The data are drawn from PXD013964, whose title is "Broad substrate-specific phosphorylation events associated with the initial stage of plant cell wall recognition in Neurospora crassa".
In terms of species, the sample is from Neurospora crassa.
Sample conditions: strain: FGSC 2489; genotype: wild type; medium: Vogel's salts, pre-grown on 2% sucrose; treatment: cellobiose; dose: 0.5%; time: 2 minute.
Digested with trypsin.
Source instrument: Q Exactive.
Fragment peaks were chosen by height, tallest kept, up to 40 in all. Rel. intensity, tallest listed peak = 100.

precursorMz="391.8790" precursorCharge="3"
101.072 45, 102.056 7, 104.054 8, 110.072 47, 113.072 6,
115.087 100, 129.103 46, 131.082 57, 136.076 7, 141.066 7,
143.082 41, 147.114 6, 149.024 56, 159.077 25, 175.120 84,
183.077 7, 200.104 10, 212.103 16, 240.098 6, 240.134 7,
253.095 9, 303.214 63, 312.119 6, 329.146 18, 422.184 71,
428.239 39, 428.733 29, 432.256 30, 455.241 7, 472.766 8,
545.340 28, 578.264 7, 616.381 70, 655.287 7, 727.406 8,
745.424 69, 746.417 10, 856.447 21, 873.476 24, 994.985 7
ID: AASAQEAIEKR
Posterior probability: 99%
Alternative assignments: -
Precursor error: +0.2 ppm
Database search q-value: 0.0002
Source protein: Cytoskeleton assembly control protein Sla2 (eat-2, Q7SDY1)
Position in protein: 476-486
Taxon: Neurospora crassa
Observed mass: 1172.615 Da
Residues the ladder does not order: none
Annotation:
101.072 45 <Imm-Q>, 102.056 7 <Imm-E>, 104.054 8 <unassigned>, 110.072 47 <unassigned>, 113.072 6 <unassigned>,
115.087 100 <a2>, 129.103 46 <unassigned>, 131.082 57 <internal-AS-CO>, 136.076 7 <unassigned>, 141.066 7 <internal-AS-H2O>,
143.082 41 <b2>, 147.114 6 <unassigned>, 149.024 56 <unassigned>, 159.077 25 <internal-AS>, 175.120 84 <y1>,
183.077 7 <unassigned>, 200.104 10 <internal-AQ>, 212.103 16 <b3-H2O>, 240.098 6 <unassigned>, 240.134 7 <unassigned>,
253.095 9 <unassigned>, 303.214 63 <y2>, 312.119 6 <unassigned>, 329.146 18 <internal-AQE>, 422.184 71 <unassigned>,
428.239 39 <y7-H2O++>, 428.733 29 <y7-NH3++>, 432.256 30 <y3>, 455.241 7 <unassigned>, 472.766 8 <y8++>,
545.340 28 <y4>, 578.264 7 <unassigned>, 616.381 70 <y5>, 655.287 7 <unassigned>, 727.406 8 <y6-H2O>,
745.424 69 <y6>, 746.417 10 <unassigned>, 856.447 21 <y7-NH3>, 873.476 24 <y7>, 994.985 7 <unassigned>